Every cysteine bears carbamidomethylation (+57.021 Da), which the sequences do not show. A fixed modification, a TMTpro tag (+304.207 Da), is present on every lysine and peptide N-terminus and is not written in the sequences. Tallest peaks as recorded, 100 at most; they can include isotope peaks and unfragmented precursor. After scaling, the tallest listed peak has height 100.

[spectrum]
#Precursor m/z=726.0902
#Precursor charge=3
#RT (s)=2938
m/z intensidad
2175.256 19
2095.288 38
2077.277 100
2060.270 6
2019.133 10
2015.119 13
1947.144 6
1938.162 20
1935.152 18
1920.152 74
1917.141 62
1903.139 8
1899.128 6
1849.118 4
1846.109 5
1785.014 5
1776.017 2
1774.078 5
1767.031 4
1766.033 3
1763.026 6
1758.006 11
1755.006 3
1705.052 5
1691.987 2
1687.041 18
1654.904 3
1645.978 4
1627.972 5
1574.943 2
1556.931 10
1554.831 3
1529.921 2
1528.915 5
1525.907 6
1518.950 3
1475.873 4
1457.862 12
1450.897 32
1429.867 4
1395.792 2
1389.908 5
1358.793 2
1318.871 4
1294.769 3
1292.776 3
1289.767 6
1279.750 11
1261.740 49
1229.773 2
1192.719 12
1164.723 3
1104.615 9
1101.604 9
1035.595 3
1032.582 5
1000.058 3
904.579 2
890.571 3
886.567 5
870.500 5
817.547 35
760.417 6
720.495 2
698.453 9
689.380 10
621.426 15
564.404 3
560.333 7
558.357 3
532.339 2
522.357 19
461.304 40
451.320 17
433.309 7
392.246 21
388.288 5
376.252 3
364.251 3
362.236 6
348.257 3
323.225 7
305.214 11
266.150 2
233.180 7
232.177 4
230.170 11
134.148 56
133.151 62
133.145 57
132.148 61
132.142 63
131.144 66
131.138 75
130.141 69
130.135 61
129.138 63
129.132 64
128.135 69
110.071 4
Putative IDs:
- SPAEAKS(+79.97)PVVAK: 99%
Modifications: phosphorylation on S7
Precursor error: +0.1 ppm
Matched intensity: 64%
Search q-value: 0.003
Source protein: Neurofilament heavy polypeptide (Nefh, P16884)
Position in protein: 702-713
Protein's organism: Rattus norvegicus
What each peak is: 128.135 reporter ion | 129.132 reporter ion | 129.138 reporter ion | 130.135 reporter ion | 130.141 reporter ion | 131.138 reporter ion | 131.144 reporter ion | 132.142 reporter ion | 132.148 reporter ion | 133.145 reporter ion | 133.151 reporter ion | 134.148 reporter ion | 305.214 whole tag | 364.251 a1 | 392.246 b1 | 433.309 y1-H2O | 451.320 y1 | 461.304 a2 | 522.357 y2 | 532.339 a3 | 560.333 b3 | 621.426 y3 | 689.380 b4 | 720.495 y4 | 760.417 b5 | 817.547 y5 | 886.567 y6-H3PO4 | 1164.723 a6 | 1192.719 b6 | 1261.740 b7-H3PO4 | 1318.871 y7-H3PO4 | 1358.793 b8-H3PO4 | 1389.908 y8-H3PO4 | 1457.862 b9-H3PO4 | 1518.950 y9-H3PO4 | 1556.931 b10-H3PO4 | 1627.972 b11-H3PO4 | 1654.904 b10 | 1687.041 y11-H3PO4 | 1785.014 y11

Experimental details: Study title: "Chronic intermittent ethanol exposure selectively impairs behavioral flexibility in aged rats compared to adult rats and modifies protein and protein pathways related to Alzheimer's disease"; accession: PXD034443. Sample species: Rattus norvegicus. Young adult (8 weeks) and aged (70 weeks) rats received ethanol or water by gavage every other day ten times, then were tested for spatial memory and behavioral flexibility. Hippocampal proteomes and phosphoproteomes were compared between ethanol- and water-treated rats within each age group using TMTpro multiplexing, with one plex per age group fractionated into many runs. Recorded for this sample: material: hippocampus; time: aged (70 weeks old at start); tmt mix: ethanol gavage and water gavage rats; fraction: 2. Proteins were subjected to digestion with trypsin. What were the spectra measured on? Q Exactive HF.